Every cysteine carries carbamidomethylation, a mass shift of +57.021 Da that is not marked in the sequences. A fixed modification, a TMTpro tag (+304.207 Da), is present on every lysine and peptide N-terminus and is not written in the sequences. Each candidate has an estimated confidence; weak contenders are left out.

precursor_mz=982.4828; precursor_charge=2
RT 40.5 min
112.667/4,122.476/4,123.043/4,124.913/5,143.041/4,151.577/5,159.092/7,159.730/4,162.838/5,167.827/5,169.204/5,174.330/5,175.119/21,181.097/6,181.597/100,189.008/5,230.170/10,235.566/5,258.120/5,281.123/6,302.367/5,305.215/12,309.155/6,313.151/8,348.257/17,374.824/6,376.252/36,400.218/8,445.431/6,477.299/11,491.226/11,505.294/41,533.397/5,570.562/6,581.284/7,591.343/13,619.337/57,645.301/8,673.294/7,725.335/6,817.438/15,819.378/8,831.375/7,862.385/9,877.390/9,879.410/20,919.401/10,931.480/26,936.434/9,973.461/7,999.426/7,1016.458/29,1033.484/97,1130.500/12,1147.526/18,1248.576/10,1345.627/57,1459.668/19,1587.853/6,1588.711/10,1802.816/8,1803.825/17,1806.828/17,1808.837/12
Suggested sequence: AENPTNPGPGGSGYWR
How sure: 0.99
PTMs: only the fixed ones
Calculated monoisotopic mass: 1962.9509 Da
Precursor error: +0.1 ppm
Intensity explained: 63%
Cleavages seen: 11 of 15
Identified fragments:
112.667/4 [?],122.476/4 [?],123.043/4 [?],124.913/5 [?],143.041/4 [?],151.577/5 [?],159.092/7 [W immonium],159.730/4 [?],162.838/5 [?],167.827/5 [?],169.204/5 [?],174.330/5 [?],175.119/21 [y1+],181.097/6 [?],181.597/100 [?],189.008/5 [?],230.170/10 [?],235.566/5 [?],258.120/5 [?],281.123/6 [?],302.367/5 [?],305.215/12 [cleaved tag],309.155/6 [PGPG internal],313.151/8 [NPT internal],348.257/17 [a1+],374.824/6 [?],376.252/36 [b1+],400.218/8 [?],445.431/6 [?],477.299/11 [a2+],491.226/11 [?],505.294/41 [b2+],533.397/5 [?],570.562/6 [?],581.284/7 [y4+],591.343/13 [a3+],619.337/57 [b3+],645.301/8 [?],673.294/7 [?],725.335/6 [y6+],817.438/15 [b5+],819.378/8 [?],831.375/7 [?],862.385/9 [y8-NH3+],877.390/9 [?],879.410/20 [y8+],919.401/10 [y9-NH3+],931.480/26 [b6+],936.434/9 [y9+],973.461/7 [?],999.426/7 [?],1016.458/29 [y10-NH3+],1033.484/97 [y10+],1130.500/12 [y11-NH3+],1147.526/18 [y11+],1248.576/10 [y12+],1345.627/57 [y13+],1459.668/19 [y14+],1587.853/6 [?],1588.711/10 [y15+],1802.816/8 [?],1803.825/17 [?],1806.828/17 [?],1808.837/12 [?]

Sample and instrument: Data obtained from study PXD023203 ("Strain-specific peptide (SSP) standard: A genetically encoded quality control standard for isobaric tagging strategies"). Sampled organism(s): Mus musculus. Sample details: material: liver; mixed channels: liver from 8 mouse strains (129S1/SvImJ, A/J, C57BL/6J, CAST/EiJ, NOD/ShiLtJ, NZO/HlLtJ, PWK/PhJ, WSB/EiJ). The sample was digested using trypsin. Instrument = Orbitrap Eclipse; fragmentation = HCD.